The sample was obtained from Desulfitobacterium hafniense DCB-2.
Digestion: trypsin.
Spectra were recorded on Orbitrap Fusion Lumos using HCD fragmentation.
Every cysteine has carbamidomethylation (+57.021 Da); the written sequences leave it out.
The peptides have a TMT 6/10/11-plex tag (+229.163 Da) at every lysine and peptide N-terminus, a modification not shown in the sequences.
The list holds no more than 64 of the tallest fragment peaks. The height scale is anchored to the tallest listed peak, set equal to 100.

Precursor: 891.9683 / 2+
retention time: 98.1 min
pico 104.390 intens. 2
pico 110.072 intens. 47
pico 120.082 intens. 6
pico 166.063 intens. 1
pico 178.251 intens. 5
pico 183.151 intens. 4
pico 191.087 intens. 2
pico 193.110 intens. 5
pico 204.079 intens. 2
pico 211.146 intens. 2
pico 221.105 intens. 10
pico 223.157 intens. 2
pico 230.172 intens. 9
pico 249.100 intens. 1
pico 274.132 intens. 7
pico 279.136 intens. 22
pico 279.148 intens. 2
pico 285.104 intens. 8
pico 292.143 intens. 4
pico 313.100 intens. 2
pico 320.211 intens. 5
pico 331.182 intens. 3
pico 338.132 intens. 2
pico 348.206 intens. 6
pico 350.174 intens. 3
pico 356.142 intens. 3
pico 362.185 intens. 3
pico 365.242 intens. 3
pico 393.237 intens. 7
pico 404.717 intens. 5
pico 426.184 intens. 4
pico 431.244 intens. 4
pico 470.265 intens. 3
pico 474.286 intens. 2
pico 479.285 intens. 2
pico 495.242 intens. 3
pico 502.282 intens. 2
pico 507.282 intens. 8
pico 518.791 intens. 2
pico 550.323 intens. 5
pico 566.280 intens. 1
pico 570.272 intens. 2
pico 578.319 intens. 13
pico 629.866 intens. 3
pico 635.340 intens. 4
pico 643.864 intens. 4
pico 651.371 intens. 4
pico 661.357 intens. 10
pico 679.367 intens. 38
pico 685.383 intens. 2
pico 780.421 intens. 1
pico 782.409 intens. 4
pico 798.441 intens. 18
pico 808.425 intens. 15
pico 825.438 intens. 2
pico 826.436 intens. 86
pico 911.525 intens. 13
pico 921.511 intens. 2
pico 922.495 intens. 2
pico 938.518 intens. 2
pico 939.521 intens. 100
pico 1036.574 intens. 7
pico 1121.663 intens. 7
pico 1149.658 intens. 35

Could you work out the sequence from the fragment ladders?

Precursor neutral mass is 1781.922 Da (m/z 891.9683, charge state 2+).

b series, N-terminal end first, starting from the mass of a proton (1.007):
b1 393.237: +392.230 = Y with the terminal +229.16
b2 507.282: +114.045 = N
b3 578.319: +71.037 = A
b4 679.367: +101.048 = T
b5 826.436: +147.069 = F
b6 939.521: +113.085 = L/I
b7 1036.574: +97.053 = P
b8 1149.658: +113.084 = L/I
Delta (MH+ - H2O - last b): 615.26 = a gap (residues unknown)

From these steps alone: YNATFLPL[gap 615.26]. Leu and Ile weigh the same, so both are written L.

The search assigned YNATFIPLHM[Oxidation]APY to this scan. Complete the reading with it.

HM[Oxidation]APY weighs 615.248, for the gap of 615.26.
Calculated mass 1781.901 Da; observed 1781.922 Da.

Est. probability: 0.99
Peaks accounted for: 110.07 [imm H], 120.08 [imm F], 183.15 [int. IP-28], 211.15 [int. IP], 230.17 [whole tag], 279.14 [y2], 285.10 [int. HM[Oxidation]], 348.21 [int. PLH], 350.17 [y3], 356.14 [int. HM[Oxidation]A], 365.24 [a1], 393.24 [b1], 479.29 [a2], 495.24 [int. PLHM[Oxidation]], 507.28 [b2], 550.32 [a3], 566.28 [int. PLHM[Oxidation]A], 570.27 [y5-64], 578.32 [b3], 643.86 [b9(2+)], 651.37 [a4], 661.36 [b4-18], 679.37 [b4], 798.44 [a5], 808.43 [b5-18], 826.44 [b5], 911.53 [a6], 921.51 [b6-18], 922.50 [b6-17], 939.52 [b6], 1036.57 [b7], 1121.66 [a8], 1149.66 [b8]